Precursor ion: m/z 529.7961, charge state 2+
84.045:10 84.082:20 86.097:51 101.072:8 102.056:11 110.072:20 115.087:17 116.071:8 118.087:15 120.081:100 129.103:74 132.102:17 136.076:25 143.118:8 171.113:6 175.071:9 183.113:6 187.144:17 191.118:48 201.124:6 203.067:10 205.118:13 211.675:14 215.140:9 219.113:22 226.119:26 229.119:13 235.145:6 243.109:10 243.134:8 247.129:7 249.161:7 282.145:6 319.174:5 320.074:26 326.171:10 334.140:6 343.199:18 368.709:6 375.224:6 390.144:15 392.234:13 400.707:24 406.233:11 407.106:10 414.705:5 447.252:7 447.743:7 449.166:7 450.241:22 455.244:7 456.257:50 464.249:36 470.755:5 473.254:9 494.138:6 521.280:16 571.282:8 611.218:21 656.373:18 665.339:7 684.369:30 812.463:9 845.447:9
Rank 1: REVEGLKDL
Match confidence: very strong
Also possible: none
Modified residues: none | Formula: C45H79N13O16 | Theoretical neutral mass: 1057.5768 Da | Precursor mass error: +0.8 ppm | Cleavages seen: 4 of 8 | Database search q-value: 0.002 | Organism: Homo sapiens | Precursor neutral mass: 1057.578 Da
Peaks accounted for: imm(E-H2O) (84.045), imm(K-NH3) (84.082), imm(L/I) (86.097), imm(E) (102.056), y1 (132.102), y2-H2O (229.119), y2 (247.129), y3 (375.224), b8-H2O++ (455.244), b8++ (464.249), precursor-NH3++ (521.280), b5 (571.282), a6 (656.373), b6 (684.369), b7 (812.463)

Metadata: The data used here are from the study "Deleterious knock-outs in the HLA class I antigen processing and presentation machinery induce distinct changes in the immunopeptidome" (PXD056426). Taxon: Homo sapiens. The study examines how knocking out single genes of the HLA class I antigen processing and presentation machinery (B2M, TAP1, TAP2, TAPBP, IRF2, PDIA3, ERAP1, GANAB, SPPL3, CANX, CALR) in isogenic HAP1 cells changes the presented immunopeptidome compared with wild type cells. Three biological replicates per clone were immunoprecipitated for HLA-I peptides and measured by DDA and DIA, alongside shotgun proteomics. Sample conditions: strain: HAP1; material: cultured cells; extract: HLA class I immunopeptides (W6/32 immunoprecipitation). A protease was not used on the sample before the peptides were measured. Instrument: Q Exactive HF; fragmentation: HCD.